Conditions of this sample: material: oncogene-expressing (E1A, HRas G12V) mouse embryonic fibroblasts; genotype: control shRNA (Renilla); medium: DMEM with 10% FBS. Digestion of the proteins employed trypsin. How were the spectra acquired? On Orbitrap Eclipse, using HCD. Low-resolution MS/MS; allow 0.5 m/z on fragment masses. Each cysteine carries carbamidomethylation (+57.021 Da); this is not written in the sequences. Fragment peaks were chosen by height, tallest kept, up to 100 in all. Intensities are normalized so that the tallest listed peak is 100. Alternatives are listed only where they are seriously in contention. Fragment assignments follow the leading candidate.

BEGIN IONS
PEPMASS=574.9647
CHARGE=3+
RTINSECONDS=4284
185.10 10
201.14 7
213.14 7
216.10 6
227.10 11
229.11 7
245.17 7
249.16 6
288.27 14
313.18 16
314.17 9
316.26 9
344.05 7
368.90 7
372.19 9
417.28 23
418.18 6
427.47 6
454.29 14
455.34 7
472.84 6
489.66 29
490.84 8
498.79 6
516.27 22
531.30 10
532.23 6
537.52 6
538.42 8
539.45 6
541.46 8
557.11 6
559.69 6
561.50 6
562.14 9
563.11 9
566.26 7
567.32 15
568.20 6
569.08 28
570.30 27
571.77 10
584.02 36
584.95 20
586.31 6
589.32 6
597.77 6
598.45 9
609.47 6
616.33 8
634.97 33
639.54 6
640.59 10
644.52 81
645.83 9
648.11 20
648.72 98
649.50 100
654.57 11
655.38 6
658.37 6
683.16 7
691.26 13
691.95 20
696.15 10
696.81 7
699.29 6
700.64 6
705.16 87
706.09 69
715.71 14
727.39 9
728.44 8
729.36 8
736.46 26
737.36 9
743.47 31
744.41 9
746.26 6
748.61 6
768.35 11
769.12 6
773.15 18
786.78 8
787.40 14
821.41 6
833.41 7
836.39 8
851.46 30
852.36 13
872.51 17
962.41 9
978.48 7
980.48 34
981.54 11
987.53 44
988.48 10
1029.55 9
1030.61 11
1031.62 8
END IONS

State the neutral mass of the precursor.
Take the m/z, subtract 1.00728, multiply what remains by 3, and you get 1721.872 Da.

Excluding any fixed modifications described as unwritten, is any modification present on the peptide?
No, nothing to report.

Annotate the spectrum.
- y2 +LR, 288.27
- y3 +E, 417.28
- y4 +V, 516.27
- y6 +YG, 736.46
- y7 +D, 851.46
- y8 +E, 980.48
- b4, 531.30
- b5 +L, 644.52
- b6 +V, 743.47
- b6 2+, 372.19
- b7 +E, 872.51
- b8 +D, 987.53
- y7-H2O, 833.41
- precursor-H2O 3+, 569.08
- y3 13C, 418.18
- y6 13C, 737.36
- b6 13C, 744.41
- y7 13C, 852.36
- y8 13C, 981.54
- b8 13C, 988.48

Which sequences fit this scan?
RWSTLVEDYGVELR
P(correct): 99%

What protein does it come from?
26S proteasome non-ATPase regulatory subunit 12 (Psmd12, Q9D8W5), residues 316 to 329.